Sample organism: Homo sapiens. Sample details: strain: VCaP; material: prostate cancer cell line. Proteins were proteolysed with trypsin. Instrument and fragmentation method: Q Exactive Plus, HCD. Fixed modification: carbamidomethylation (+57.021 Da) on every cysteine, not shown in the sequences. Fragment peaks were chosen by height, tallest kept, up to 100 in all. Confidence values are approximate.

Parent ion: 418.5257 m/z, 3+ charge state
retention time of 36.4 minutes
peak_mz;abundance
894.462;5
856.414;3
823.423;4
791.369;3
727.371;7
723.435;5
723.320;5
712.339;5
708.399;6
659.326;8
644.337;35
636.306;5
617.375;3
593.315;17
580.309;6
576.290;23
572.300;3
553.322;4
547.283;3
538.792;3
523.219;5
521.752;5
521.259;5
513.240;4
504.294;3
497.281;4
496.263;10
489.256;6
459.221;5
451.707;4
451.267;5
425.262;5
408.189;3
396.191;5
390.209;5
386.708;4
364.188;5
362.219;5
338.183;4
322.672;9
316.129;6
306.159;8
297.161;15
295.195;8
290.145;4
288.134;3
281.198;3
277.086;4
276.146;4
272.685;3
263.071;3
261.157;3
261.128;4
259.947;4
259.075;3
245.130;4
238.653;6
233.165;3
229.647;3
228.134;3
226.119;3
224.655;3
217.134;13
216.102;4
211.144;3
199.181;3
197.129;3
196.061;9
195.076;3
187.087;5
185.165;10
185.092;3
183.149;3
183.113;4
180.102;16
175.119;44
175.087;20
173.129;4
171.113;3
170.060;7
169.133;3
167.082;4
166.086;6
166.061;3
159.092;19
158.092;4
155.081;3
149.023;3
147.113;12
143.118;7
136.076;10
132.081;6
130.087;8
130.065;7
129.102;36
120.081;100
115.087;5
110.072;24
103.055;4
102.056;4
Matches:
* FWEM(ox)PEKDR | 98%
Formula: C56H80N14O17S; Calculated monoisotopic mass: 1252.5547 Da; Bond coverage: 5 of 8; Protein: ESF1 homolog (ESF1, Q9H501); Residues: 22-30; Observed mass: 1252.555 Da; Order not fixed by the main ion series: F1-E3, E6-K7
What each peak is: y1+ = 175.119; y2+ = 290.145; y4+ = 547.283; y5+ = 644.337; y5++ = 322.672; y6+ = 791.369; y6++ = 396.191; y1-NH3+ = 158.092; y6-CH4SO+ = 727.371; y6-CH4SO++ = 364.188; y7-CH4SO+ = 856.414; y7-H2O++ = 451.707; a2+ = 306.159; imm. E = 102.056; imm. F = 120.081; imm. W = 159.092